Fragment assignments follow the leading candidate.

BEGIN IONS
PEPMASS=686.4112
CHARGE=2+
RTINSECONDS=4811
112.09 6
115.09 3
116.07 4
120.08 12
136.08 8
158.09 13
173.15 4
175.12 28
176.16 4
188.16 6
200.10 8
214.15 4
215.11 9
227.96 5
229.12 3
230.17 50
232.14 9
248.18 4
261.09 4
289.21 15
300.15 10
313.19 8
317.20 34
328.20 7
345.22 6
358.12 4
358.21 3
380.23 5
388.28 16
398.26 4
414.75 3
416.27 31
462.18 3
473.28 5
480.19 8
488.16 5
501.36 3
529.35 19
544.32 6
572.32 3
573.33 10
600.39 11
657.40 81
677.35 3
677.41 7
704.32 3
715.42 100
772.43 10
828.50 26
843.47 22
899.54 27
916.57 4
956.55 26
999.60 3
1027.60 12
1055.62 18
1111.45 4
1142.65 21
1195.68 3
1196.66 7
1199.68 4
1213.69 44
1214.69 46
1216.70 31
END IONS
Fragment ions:
  175.12 y1 +R
  232.14 y2 +G
  345.22 y3 +L
  473.28 y4 +Q
  544.32 y5 +A
  657.40 y6 +I
  772.43 y7 +D
  843.47 y8 +A
  956.55 y9 +I
  1055.62 y10 +V
  317.20 b1 +[+229.1629]-S
  416.27 b2 +V
  529.35 b3 +I
  600.39 b4 +A
  715.42 b5 +D
  828.50 b6 +I
  899.54 b7 +A
  1027.60 b8 +Q
  158.09 y1-NH3
  215.11 y2-NH3
  328.20 y3-NH3
  398.26 b2-H2O
  289.21 a1
  388.28 a2
  501.36 a3
  999.60 a8
  677.41 p-H2O++
  200.10 int AQ
  229.12 int DI
  300.15 int IAD
  313.19 int IAQ
  112.09 Imm-R-NH3
  230.17 intact tag
Proposed peptides:
* [+229.1629]-SVIADIAQLGR	secure
Precursor mass error: -0.4 ppm | Backbone bonds with an ion: 10 of 10 | From protein: Piezo-type mechanosensitive ion channel component (Piezo, M9MSG8) | Taxon: Drosophila melanogaster | Neutral mass: 1370.808 Da | Residues whose order the peaks leave open: none

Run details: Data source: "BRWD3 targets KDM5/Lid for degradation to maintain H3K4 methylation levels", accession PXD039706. Sample source (organism): Drosophila melanogaster. Digest: trypsin. Precursors were fragmented using HCD; instrument: Orbitrap Fusion.